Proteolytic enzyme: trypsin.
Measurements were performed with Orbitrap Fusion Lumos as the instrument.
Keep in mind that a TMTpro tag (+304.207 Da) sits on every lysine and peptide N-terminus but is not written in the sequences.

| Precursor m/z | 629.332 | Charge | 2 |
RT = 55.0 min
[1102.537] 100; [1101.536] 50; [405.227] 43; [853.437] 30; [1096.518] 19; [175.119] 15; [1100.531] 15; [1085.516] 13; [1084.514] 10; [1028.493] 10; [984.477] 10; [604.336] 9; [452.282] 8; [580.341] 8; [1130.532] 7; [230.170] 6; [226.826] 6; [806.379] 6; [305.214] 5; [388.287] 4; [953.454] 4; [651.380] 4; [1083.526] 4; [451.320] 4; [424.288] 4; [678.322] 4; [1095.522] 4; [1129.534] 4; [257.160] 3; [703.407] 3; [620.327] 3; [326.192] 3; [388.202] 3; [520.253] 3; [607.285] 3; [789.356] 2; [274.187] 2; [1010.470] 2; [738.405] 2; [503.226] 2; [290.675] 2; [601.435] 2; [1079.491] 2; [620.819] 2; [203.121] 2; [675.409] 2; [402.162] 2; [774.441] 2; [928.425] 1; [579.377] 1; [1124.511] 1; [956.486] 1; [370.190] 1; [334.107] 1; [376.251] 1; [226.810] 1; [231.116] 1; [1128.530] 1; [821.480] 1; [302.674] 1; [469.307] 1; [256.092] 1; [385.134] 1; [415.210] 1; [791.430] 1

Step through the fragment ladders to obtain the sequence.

From precursor m/z 629.332 and charge 2+, the neutral mass comes to 1256.649 Da.

For the y series, read from the C-terminus and start from water plus a proton (19.018):
y1 175.119: +156.101 = R
y2 274.187: +99.068 = V
y3 405.227: +131.040 = M
y4 520.253: +115.026 = D
y5 607.285: +87.032 = S
y6 678.322: +71.037 = A
y7 806.379: +128.057 = Q
From the last y ion up to MH+: 451.28 = F with the terminal +304.21

b series read N-terminus first; origin at a proton (1.007):
b1 452.282: +451.275 = F with the terminal +304.21
b2 580.341: +128.059 = Q
b3 651.380: +71.039 = A
b4 738.405: +87.025 = S
b5 853.437: +115.032 = D
b6 984.477: +131.040 = M
What remains between the final b ion and the whole peptide (MH+, less water)? 255.17 = a mass that would fit R + V

This spectrum was matched to FQASDMVR, which has a computed mass of 1256.651 Da.

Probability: 0.99
Fragment ions:
| m/z | ion |
|---|---|
| 175.119 | y1 |
| 257.160 | y2-NH3 |
| 274.187 | y2 |
| 305.214 | cleaved tag |
| 334.107 | internal SDM |
| 388.202 | y3-NH3 |
| 402.162 | internal QASD |
| 405.227 | y3 |
| 424.288 | a1 |
| 452.282 | b1 |
| 503.226 | y4-NH3 |
| 520.253 | y4 |
| 580.341 | b2 |
| 607.285 | y5 |
| 620.327 | precursor-H2O++ |
| 620.819 | precursor-NH3++ |
| 651.380 | b3 |
| 678.322 | y6 |
| 738.405 | b4 |
| 789.356 | y7-NH3 |
| 806.379 | y7 |
| 853.437 | b5 |
| 956.486 | a6 |
| 984.477 | b6 |